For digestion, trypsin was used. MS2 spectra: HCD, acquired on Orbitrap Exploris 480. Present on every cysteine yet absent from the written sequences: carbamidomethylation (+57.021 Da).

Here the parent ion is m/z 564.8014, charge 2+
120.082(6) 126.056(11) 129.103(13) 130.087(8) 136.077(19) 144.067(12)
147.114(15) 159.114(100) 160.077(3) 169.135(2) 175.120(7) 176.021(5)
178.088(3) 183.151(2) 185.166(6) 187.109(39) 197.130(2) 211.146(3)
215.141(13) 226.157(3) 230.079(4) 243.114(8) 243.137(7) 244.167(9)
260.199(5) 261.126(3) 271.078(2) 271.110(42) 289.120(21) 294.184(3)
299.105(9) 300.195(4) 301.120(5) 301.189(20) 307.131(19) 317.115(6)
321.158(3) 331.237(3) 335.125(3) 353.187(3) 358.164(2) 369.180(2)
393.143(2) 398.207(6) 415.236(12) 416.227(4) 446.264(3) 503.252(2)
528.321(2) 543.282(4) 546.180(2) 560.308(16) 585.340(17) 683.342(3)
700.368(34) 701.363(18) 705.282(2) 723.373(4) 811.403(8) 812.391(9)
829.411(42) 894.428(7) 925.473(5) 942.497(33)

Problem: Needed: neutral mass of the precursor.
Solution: From (m/z − 1.00728) × 2 we get 1127.588 Da.

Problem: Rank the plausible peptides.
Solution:
  SVIEN[Deamidated]GINGPK - firm, 99%

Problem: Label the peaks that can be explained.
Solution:
129.103  y1-H2O+
130.087  y1-NH3+
147.114  y1+
159.114  a2+
187.109  b2+
215.141  int(IE-CO)
226.157  y2-H2O+
243.137  int(IE)
244.167  y2+
300.195  b3+
301.189  y3+
358.164  int(IEN[Deamidated])
398.207  y4-NH3+
415.236  y4+
528.321  y5+
585.340  y6+
683.342  y7-NH3+
700.368  y7+
811.403  y8-H2O+
812.391  y8-NH3+
829.411  y8+
925.473  y9-NH3+
942.497  y9+

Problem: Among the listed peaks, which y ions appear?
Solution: y1, y2, y3, y4, y5, y6, y7, y8 and y9.

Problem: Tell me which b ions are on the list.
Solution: b2 and b3.

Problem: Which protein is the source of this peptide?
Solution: Uncharacterized protein (101744109, A0A8R1WIC9), residues 121 to 131.